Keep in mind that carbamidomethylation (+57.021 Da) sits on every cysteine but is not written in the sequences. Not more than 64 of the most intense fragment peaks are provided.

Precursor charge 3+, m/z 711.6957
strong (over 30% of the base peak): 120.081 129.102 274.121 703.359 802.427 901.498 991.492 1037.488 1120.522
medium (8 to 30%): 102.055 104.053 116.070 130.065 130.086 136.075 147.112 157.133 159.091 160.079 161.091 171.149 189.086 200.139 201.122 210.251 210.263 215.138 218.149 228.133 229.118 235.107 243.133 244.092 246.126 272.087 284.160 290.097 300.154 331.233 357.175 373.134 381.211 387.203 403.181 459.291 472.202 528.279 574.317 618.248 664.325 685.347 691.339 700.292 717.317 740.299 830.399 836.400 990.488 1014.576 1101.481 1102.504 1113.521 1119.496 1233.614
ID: WTTDNVLSSDIVVEDQIAK - near certain, 99%
Calculated mass: 2132.0637 Da | Precursor mass error: +0.7 ppm | Cleavages seen: 12 of 18 | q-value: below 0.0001
Peak labels: 102.055 [imm. E], 129.102 [y1-H2O], 130.086 [y1-NH3], 147.112 [y1], 159.091 [imm. W], 200.139 [y2-H2O], 201.122 [y2-NH3], 218.149 [y2], 229.118 [DI internal], 244.092 [DQ internal], 272.087 [SSD-H2O internal], 290.097 [SSD internal], 331.233 [y3], 357.175 [DQI internal], 373.134 [EDQ internal], 403.181 [LSSD internal], 459.291 [y4], 472.202 [VEDQ internal], 574.317 [y5], 618.248 [b5], 685.347 [y6-H2O], 700.292 [b6-NH3], 703.359 [y6], 717.317 [b6], 802.427 [y7], 830.399 [b7], 901.498 [y8], 1014.576 [y9], 1101.481 [b10-H2O], 1119.496 [b10]

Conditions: Source species: Actinia fragacea. Experimental condition: material: nematocysts; extract: SDT buffer protein extract, trypsin digest. Digestion protease: trypsin. Instrument of acquisition: Q Exactive HF.